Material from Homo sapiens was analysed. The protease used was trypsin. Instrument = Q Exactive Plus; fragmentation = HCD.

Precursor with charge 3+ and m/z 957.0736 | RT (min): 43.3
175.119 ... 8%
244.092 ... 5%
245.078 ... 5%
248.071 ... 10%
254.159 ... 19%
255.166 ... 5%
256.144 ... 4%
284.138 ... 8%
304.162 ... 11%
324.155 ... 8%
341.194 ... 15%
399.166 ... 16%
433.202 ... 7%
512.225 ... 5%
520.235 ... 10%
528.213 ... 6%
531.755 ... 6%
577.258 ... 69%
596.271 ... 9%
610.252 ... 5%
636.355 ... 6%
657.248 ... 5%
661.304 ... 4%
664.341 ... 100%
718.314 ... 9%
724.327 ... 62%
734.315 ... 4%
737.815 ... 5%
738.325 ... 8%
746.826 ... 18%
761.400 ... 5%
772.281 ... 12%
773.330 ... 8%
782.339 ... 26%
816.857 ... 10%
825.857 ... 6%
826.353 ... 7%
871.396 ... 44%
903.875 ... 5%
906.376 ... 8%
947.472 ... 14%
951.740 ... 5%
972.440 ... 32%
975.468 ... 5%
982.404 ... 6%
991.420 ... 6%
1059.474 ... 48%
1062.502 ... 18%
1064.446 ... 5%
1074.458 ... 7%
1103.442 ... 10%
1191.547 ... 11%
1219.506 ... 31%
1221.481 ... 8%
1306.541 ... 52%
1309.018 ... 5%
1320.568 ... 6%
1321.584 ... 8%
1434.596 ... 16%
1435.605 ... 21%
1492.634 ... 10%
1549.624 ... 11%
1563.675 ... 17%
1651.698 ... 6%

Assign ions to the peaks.
175.119: y1 +R | 304.162: y2 +E | 433.202: y3 +E | 520.235: y4 +S | 577.258: y5 +G | 724.327: y6 +F | 871.396: y7 +F | 972.440: y8 +T | 1059.474: y9 +S | 1219.506: y10 +C(cam) | 610.252: y10^2 | 1306.541: y11 +S | 1434.596: y13 +GA | 1549.624: y14 +D | 1103.442: y19^2 | 254.159: b2 +RP | 341.194: b3 +S | 664.341: b6 +PPE | 761.400: b7 +P | 947.472: b8 +W | 1062.502: b9 +D | 531.755: b9^2 | 1191.547: b10 +E | 596.271: b10^2 | 1435.605: b12 +ED | 718.314: b12^2 | 1492.634: b13 +G | 746.826: b13^2 | 1563.675: b14 +A | 782.339: b14^2 | 825.857: b15^2 +S | 737.815: b13-H2O^2 | 773.330: b14-H2O^2 | 816.857: b15-H2O^2 | 1064.446: b19-H2O^2 | 244.092: internal DGA | 245.078: internal DE | 248.071: internal SC(cam) | 256.144: internal PW-CO | 284.138: internal PW | 324.155: internal PPE | 399.166: internal PWD | 528.213: internal EPWD | 657.248: internal PWDEE | 772.281: internal PWDEED | 826.353: b15^2 isotope

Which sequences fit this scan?
1. RPSPPEPWDEEDGASC(cam)STFFGSEER	99%

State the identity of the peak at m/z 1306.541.
m/z 1306.541 is due to y11, that is, the last 11 residues (SCSTFFGSEER), charge 1+.